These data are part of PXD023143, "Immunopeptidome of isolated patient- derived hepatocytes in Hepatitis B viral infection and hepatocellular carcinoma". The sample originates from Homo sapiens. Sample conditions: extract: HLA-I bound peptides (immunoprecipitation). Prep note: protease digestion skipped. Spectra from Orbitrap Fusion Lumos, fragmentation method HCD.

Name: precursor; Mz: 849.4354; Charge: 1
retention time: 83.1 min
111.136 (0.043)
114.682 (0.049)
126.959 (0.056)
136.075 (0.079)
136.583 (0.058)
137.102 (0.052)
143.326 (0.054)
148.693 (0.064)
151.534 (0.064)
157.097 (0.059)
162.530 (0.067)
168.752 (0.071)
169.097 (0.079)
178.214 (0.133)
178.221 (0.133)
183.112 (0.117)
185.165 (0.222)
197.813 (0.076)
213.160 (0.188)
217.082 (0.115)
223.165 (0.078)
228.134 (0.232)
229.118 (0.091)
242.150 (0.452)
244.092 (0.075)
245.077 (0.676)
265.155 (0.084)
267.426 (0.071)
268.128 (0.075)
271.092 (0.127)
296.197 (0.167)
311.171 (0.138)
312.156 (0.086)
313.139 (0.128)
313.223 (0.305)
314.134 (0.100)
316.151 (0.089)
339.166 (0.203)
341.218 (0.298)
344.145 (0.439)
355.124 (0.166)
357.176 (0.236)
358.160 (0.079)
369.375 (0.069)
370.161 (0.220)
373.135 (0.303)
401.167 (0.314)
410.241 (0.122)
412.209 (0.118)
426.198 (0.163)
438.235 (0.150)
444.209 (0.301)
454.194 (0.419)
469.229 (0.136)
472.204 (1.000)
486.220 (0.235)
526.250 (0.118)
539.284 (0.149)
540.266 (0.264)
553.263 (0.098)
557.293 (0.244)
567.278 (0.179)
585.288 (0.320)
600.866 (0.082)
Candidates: {"DEVGALVF": "70%", "INEDLVF": "25%"}
Fragment ions for the first candidate: 217.08 = a2 | 228.13 = int. VGA | 242.15 = int. GAL | 245.08 = b2 | 265.16 = y2 | 316.15 = a3 | 341.22 = int. VGAL | 344.15 = b3 | 357.18 = int. EVGA | 401.17 = b4 | 444.21 = a5 | 454.19 = b5-H2O | 472.20 = b5 | 557.29 = a6 | 567.28 = b6-H2O | 585.29 = b6